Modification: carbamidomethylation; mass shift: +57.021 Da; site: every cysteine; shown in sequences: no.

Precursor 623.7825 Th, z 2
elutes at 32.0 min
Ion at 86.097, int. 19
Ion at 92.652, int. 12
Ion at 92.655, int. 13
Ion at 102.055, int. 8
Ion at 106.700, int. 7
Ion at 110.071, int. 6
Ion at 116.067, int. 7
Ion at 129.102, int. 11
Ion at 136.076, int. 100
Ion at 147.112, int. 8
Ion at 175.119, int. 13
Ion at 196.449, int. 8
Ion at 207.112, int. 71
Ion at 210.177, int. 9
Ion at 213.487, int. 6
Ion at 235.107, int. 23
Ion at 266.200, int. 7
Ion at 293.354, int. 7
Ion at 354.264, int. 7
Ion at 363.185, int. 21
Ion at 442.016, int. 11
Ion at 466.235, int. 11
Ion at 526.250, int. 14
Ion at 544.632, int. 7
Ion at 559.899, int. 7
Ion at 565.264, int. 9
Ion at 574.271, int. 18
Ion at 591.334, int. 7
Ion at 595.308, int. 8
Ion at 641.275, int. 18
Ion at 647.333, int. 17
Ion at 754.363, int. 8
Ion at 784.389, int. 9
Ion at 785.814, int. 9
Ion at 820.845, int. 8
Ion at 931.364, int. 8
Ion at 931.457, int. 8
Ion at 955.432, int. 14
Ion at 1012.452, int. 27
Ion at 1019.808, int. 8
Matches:
1. AYGSNIDYSEK: 99%
Molecular formula: C54H79N13O21 | Calculated mass: 1245.5513 Da | Precursor mass error: -0.7 ppm | Taxon: Sparus aurata | Precursor neutral mass: 1245.550 Da
Fragment assignments: 86.097 (L/I immonium) | 102.055 (E immonium) | 129.102 (y1-18) | 136.076 (Y immonium) | 147.112 (y1) | 207.112 (a2) | 235.107 (b2) | 363.185 (y3) | 526.250 (y4) | 641.275 (y5) | 754.363 (y6) | 955.432 (y8) | 1012.452 (y9)

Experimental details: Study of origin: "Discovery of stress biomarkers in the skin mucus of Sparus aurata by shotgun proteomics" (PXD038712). The biological material was derived from Sparus aurata. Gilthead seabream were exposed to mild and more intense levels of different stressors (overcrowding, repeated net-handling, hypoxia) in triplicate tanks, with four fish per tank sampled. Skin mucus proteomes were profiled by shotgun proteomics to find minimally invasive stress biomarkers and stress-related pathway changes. Sample conditions: material: skin mucus; treatment: hypoxia. The proteins had been digested by trypsin. Mass spectrometer: Q Exactive.